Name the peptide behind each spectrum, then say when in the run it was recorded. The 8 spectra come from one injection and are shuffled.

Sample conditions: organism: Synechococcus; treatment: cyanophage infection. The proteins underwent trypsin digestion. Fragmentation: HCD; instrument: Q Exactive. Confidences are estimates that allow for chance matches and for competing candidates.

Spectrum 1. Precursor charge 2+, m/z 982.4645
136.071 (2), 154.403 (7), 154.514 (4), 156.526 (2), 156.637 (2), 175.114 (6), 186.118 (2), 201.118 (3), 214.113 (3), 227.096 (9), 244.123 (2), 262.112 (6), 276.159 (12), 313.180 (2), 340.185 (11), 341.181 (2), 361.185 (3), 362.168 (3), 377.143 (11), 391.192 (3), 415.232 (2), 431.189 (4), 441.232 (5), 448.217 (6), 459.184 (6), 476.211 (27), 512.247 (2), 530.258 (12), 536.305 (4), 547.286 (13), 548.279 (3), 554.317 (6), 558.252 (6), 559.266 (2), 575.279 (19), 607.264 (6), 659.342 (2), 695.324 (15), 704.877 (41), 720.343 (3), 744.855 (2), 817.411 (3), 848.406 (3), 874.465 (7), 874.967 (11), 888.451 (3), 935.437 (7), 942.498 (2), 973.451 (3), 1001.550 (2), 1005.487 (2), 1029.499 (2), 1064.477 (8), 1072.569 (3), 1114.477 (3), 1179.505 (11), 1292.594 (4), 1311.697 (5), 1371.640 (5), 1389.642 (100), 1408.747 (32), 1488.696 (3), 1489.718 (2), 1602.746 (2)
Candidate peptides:
  VDFNVPLN[Deamidated]DTGAITDDTR (99%)
Matched peaks: 391.192 [y3], 607.264 [y5], 720.343 [y6], 848.406 [y8], 1064.477 [y10], 1179.505 [y11], 1292.594 [y12], 1389.642 [y13], 695.324 [y13++], 1488.696 [y14], 744.855 [y14++], 1602.746 [y15], 362.168 [b3], 476.211 [b4], 575.279 [b5], 1371.640 [y13-H2O], 459.184 [b4-NH3], 558.252 [b5-NH3], 448.217 [a4], 547.286 [a5], 973.451 [prec-H2O++], 361.185 [int. FNV], 377.143 [int. DFN]
Eluted at 172.8 min

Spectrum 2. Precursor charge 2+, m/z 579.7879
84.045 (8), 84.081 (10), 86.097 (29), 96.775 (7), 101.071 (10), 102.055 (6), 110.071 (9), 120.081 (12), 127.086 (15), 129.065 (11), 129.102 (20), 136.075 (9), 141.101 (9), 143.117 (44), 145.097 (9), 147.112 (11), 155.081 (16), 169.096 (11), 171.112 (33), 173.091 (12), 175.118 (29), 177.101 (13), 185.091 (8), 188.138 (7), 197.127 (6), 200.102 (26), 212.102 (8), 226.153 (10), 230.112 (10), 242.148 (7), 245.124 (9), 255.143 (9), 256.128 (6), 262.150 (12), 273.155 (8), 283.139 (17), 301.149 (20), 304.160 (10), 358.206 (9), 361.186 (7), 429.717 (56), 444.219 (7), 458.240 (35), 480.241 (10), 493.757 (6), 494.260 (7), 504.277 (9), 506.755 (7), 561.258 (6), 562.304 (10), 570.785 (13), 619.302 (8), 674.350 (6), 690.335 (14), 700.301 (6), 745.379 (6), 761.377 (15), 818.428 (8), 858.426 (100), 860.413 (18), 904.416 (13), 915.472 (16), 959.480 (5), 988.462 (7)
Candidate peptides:
  [Carbamidomethyl]-LQDAIAADER (90%)
Matched peaks: 175.118 [y1], 304.160 [y2], 561.258 [y5], 674.350 [y6], 745.379 [y7], 860.413 [y8], 988.462 [y9], 171.112 [b1], 143.117 [a1], 570.785 [prec-H2O++], 84.045 [Imm-E-H2O], 86.097 [Imm-L/I], 101.071 [Imm-Q], 102.055 [Imm-E]
Eluted at 85.0 min

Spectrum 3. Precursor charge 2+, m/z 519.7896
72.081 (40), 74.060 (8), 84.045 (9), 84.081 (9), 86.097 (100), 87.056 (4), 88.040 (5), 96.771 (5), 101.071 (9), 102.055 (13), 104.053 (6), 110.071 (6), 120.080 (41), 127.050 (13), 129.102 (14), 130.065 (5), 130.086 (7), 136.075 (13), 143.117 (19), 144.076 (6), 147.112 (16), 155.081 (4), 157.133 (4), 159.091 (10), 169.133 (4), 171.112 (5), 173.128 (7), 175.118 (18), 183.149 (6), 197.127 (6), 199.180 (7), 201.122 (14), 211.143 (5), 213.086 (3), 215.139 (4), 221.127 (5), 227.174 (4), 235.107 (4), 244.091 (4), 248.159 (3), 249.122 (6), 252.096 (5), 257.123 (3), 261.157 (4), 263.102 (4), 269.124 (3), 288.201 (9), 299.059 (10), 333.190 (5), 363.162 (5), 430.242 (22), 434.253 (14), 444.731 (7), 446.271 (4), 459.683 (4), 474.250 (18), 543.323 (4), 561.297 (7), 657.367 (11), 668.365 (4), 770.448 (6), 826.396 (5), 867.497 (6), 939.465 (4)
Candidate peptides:
  [Carbamidomethyl]-NPLNLPWK (85%)
  other (15%)
Matched peaks: 147.112 [y1], 333.190 [y2], 430.242 [y3], 543.323 [y4], 657.367 [y5], 770.448 [y6], 867.497 [y7], 434.253 [y7++], 269.124 [b2], 129.102 [y1-H2O], 130.086 [y1-NH3], 252.096 [b2-NH3], 144.076 [a1], 84.081 [Imm-K-NH3], 86.097 [Imm-L/I], 87.056 [Imm-N], 159.091 [Imm-W]
Eluted at 169.3 min

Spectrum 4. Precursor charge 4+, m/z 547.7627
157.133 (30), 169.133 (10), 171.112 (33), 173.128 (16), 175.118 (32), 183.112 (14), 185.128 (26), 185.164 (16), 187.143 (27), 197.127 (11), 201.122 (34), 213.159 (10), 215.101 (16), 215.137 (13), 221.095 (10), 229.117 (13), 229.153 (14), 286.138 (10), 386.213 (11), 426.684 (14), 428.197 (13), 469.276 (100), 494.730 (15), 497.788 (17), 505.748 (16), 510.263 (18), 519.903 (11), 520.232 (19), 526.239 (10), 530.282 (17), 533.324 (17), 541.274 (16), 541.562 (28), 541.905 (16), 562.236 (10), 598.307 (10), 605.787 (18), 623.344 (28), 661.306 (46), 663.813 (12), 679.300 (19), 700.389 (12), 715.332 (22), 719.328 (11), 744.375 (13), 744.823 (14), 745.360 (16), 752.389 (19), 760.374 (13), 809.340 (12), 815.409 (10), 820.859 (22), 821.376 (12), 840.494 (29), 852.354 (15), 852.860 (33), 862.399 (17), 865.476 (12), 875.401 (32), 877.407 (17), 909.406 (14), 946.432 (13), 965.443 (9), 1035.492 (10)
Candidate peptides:
  AVVTLSEMM[Oxidation]EAGAHFGHQTR (90%)
  AVVTLSEM[Oxidation]MEAGAHFGHQTR (5%)
Matched peaks, assuming the first: 175.118 [y1], 541.274 [y4], 598.307 [y5], 745.360 [y6], 505.748 [y9++], 605.787 [y11++], 679.300 [y12++], 744.823 [y13++], 809.340 [y14++], 852.860 [y15++], 909.406 [y16++], 171.112 [b2], 700.389 [b7], 386.213 [y3-H2O], 820.859 [y15-CH4SO++], 877.407 [y16-CH4SO++]
Eluted at 158.9 min

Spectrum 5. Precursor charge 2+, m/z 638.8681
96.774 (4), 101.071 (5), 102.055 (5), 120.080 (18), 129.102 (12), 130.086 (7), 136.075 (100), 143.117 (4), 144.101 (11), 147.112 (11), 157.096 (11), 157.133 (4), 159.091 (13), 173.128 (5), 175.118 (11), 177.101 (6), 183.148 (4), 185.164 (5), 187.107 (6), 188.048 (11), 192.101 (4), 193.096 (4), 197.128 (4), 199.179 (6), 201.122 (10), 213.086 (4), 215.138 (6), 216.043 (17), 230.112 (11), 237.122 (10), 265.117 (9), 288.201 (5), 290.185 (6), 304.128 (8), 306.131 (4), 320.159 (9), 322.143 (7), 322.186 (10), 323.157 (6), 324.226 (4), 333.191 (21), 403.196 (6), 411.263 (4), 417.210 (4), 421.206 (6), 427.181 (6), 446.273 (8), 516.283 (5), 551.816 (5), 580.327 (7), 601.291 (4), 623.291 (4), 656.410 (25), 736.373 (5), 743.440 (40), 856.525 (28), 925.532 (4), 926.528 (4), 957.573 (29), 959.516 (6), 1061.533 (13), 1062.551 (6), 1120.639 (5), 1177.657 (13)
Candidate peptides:
  VGYTLSPLLWK (99%)
Matched peaks: 147.112 [y1], 333.191 [y2], 446.273 [y3], 656.410 [y5], 743.440 [y6], 856.525 [y7], 957.573 [y8], 1120.639 [y9], 1177.657 [y10], 157.096 [b2], 320.159 [b3], 421.206 [b4], 130.086 [y1-NH3], 551.816 [y9-H2O++], 580.327 [y10-H2O++], 403.196 [b4-H2O], 516.283 [b5-H2O], 926.528 [b9-H2O], 129.102 [a2], 173.128 [int. LS-CO], 197.128 [int. TL-H2O], 201.122 [int. LS], 215.138 [int. TL], 237.122 [int. YT-CO], 265.117 [int. YT], 324.226 [int. PLL], 136.075 [Imm-Y], 159.091 [Imm-W]
Eluted at 200.8 min

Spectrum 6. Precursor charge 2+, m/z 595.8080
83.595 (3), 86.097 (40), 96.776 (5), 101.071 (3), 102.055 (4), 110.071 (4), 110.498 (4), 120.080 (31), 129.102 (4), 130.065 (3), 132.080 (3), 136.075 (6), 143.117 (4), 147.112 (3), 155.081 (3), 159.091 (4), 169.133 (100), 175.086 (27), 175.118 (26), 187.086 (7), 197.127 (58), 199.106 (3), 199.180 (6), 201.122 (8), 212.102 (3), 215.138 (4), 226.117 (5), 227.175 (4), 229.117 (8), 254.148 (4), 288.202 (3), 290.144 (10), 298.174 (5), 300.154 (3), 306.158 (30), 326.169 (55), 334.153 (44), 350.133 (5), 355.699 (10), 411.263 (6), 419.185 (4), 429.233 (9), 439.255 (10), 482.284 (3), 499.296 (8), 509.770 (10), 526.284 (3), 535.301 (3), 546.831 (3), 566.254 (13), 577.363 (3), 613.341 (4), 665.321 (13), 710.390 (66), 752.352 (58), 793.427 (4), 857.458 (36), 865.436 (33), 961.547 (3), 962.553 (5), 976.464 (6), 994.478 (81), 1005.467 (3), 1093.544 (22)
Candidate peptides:
  PVEISVFEDR (99%)
Matched peaks: 175.118 [y1], 290.144 [y2], 419.185 [y3], 566.254 [y4], 665.321 [y5], 752.352 [y6], 865.436 [y7], 994.478 [y8], 1093.544 [y9], 197.127 [b2], 326.169 [b3], 439.255 [b4], 526.284 [b5], 976.464 [y8-H2O], 169.133 [a2], 298.174 [a3], 201.122 [int. IS], 229.117 [int. VE], 429.233 [int. VEIS], 86.097 [Imm-L/I], 102.055 [Imm-E], 120.080 [Imm-F]
Eluted at 191.3 min

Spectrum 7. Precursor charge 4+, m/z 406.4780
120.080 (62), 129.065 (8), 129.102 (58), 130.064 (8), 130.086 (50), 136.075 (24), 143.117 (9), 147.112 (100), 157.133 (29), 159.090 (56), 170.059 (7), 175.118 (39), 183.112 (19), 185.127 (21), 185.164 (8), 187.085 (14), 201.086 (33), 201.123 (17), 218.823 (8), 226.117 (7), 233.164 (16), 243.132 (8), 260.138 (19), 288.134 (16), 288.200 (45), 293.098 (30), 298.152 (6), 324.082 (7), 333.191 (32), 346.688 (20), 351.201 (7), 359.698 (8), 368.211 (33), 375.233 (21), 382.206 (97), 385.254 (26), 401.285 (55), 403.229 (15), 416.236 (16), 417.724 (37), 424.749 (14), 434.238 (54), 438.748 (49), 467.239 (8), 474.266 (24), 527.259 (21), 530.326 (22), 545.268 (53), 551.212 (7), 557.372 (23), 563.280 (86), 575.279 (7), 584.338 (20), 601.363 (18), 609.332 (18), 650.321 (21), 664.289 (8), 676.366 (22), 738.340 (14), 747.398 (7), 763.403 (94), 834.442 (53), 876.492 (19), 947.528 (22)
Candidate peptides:
  KHSPELAIALETWK (99%)
Matched peaks: 147.112 [y1], 333.191 [y2], 434.238 [y3], 563.280 [y4], 676.366 [y5], 747.398 [y6], 346.688 [b6++], 763.403 [b7], 382.206 [b7++], 876.492 [b8], 438.748 [b8++], 947.528 [b9], 474.266 [b9++], 129.102 [y1-H2O], 130.086 [y1-NH3], 545.268 [y4-H2O], 157.133 [int. LA-CO], 185.127 [int. LA], 243.132 [int. EL], 260.138 [int. TW-CO], 288.134 [int. TW], 159.090 [Imm-W]
Eluted at 158.1 min

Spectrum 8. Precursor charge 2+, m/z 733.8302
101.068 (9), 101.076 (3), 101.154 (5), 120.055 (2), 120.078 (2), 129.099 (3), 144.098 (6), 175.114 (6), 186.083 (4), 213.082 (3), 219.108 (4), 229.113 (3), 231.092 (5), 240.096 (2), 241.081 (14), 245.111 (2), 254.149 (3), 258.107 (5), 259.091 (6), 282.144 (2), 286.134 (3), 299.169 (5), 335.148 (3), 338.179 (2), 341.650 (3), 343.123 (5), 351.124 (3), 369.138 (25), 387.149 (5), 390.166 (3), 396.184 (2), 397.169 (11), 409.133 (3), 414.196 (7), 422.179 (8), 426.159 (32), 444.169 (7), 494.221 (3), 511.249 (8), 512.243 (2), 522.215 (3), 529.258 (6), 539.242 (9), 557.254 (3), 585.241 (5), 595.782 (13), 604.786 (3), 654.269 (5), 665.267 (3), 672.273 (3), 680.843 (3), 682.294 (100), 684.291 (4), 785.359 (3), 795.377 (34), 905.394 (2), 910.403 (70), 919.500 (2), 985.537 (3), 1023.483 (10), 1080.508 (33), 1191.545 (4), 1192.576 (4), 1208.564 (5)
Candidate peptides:
  EEQGIDLPYSC[Carbamidomethyl]R (99%)
Matched peaks: 335.148 [y2], 422.179 [y3], 585.241 [y4], 682.294 [y5], 795.377 [y6], 910.403 [y7], 1023.483 [y8], 512.243 [y8++], 1080.508 [y9], 1208.564 [y10], 604.786 [y10++], 259.091 [b2], 387.149 [b3], 444.169 [b4], 557.254 [b5], 672.273 [b6], 785.359 [b7], 665.267 [y5-NH3], 1191.545 [y10-NH3], 595.782 [y10-H2O++], 241.081 [b2-H2O], 369.138 [b3-H2O], 426.159 [b4-H2O], 539.242 [b5-H2O], 654.269 [b6-H2O], 529.258 [a5], 240.096 [int. EQ-H2O], 258.107 [int. EQ], 299.169 [int. QGI], 414.196 [int. QGID]
Eluted at 133.6 min